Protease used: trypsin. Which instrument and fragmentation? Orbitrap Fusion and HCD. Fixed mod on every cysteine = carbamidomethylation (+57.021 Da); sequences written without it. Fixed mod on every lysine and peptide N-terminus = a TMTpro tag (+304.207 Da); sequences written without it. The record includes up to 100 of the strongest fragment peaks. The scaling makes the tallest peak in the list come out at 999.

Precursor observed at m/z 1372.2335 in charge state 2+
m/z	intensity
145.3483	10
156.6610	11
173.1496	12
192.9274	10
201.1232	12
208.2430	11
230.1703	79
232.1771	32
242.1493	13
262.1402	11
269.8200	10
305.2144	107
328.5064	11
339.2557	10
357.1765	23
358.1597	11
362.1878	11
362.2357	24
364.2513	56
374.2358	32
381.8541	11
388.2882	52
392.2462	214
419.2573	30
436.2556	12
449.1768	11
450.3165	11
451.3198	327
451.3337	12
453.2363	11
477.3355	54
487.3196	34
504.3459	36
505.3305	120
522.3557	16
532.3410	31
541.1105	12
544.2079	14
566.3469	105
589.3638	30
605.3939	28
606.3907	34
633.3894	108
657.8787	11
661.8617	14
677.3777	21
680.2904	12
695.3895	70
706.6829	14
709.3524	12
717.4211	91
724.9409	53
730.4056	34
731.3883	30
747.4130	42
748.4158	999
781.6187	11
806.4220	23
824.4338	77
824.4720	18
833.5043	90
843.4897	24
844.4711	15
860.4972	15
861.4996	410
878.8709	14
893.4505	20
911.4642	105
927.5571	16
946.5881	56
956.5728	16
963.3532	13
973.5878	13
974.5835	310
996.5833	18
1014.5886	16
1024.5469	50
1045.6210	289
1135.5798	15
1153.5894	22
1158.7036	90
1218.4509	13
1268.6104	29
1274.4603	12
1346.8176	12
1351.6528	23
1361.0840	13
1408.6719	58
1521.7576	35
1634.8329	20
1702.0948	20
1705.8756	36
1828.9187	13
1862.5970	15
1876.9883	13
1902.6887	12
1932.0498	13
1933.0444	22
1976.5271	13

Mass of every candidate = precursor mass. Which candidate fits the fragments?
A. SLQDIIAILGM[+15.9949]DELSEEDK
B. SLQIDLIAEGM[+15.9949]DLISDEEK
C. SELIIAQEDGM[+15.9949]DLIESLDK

The answer is A.

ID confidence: very strong
Explained peaks:
internal LS 201.1232
internal LQ 242.1493
intact tag 305.2144
internal LQD 357.1765
internal DEL 358.1597
a1 364.2513
b1 392.2462
y1 451.3198
a2 477.3355
b2-H2O 487.3196
b2 505.3305
y2 566.3469
a3 605.3939
b3 633.3894
y3-H2O 677.3777
y3 695.3895
b4-H2O 730.4056
b4-NH3 731.3883
b4 748.4158
y4-H2O 806.4220
y4 824.4338
a5 833.5043
b5-H2O 843.4897
b5-NH3 844.4711
b5 861.4996
y5-H2O 893.4505
y5 911.4642
a6 946.5881
b6-H2O 956.5728
b6 974.5835
y6 1024.5469
b7 1045.6210
y7-H2O 1135.5798
y7 1153.5894
b8 1158.7036
y8 1268.6104
y9-CH4SO 1351.6528
y10-CH4SO 1408.6719
y11-CH4SO 1521.7576
y13-CH4SO 1705.8756
y15-CH4SO 1932.0498
y15-CH4SO M+1 1933.0444